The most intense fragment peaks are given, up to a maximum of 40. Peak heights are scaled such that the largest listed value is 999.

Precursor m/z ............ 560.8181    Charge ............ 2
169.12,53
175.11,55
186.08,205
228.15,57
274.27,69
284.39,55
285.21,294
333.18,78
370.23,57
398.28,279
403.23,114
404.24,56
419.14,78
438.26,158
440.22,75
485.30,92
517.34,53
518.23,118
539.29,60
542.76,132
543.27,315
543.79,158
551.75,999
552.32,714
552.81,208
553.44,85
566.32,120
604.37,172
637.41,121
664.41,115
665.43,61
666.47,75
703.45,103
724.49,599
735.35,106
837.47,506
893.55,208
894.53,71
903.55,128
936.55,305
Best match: LNGTAIIYQK 99%
Molecular formula: C51H85N13O15; Theoretical neutral mass: 1119.6288 Da; Backbone bonds with an ion: 5 of 9; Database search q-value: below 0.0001; Observed mass: 1119.622 Da; Order not fixed by the main ion series: L1-N2, Y8-K10
Labelled peaks:
438.26	y3
664.41	y5
735.35	y6
893.55	y8
228.15	b2
285.21	b3
440.22	b5-NH3
666.47	b7-NH3
551.75	parent-H2O 2+
894.53	y8 13C

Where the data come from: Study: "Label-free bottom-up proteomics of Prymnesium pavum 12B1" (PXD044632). Species: Prymnesium parvum. Sample details: strain: 12B1; material: lyophilized cell pellet; extract: tryptic peptides (urea/SDS lysate). The protein sample was treated with trypsin for digestion. Instrument used: Orbitrap Fusion. Fragmentation used: CID. Fragments were measured at unit resolution, so match them within 0.5 m/z.